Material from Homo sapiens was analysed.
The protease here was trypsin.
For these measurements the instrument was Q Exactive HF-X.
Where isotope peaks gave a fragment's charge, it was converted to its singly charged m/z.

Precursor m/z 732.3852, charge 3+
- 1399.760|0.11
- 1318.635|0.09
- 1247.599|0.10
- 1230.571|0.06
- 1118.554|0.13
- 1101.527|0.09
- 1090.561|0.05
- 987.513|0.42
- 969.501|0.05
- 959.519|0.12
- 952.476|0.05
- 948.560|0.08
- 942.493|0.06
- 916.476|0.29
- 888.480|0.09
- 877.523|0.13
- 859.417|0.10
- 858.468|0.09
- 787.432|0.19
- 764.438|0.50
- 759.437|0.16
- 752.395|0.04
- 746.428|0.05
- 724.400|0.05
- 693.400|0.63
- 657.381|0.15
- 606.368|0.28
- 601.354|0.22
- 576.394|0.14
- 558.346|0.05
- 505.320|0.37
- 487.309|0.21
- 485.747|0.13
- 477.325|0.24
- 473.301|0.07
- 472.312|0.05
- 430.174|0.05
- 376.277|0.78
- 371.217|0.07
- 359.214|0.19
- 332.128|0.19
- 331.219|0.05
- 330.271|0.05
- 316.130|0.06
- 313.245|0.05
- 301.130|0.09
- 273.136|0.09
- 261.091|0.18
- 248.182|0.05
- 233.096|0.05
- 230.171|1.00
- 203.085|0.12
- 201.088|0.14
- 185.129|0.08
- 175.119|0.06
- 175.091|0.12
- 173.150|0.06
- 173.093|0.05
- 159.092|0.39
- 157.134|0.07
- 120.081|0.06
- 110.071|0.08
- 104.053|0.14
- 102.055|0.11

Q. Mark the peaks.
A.
102.06 → a1
104.05 → imm. M
157.13 → int. AL-CO
159.09 → imm. W
173.09 → int. EA-CO
175.09 → int. AM-CO
185.13 → int. AL
201.09 → int. EA
203.09 → int. AM
230.17 → tag ion
233.10 → int. ME-CO
261.09 → int. ME
273.14 → int. NW-CO
301.13 → int. NW
316.13 → int. WE
332.13 → int. EAM
376.28 → y1
430.17 → int. NWE
472.31 → int. K(tmt)N
485.75 → b6-NH3^2
487.31 → b2
505.32 → y2
601.35 → b3
606.37 → y3
693.40 → y4
746.43 → y5-H2O
759.44 → a4
764.44 → y5
787.43 → b4
877.52 → y6
888.48 → a5
916.48 → b5
948.56 → y7
959.52 → a6
969.50 → b6-H2O
987.51 → b6
1090.56 → a7
1101.53 → b7-NH3
1118.55 → b7
1230.57 → b8-NH3
1247.60 → b8
1318.64 → b9

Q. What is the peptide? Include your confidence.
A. EK(tmt)NWEAMEALASTEK(tmt) [99%]

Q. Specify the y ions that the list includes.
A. y1, y2, y3, y4, y5, y6 and y7.

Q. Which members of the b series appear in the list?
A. b2, b3, b4, b5, b6, b7, b8 and b9.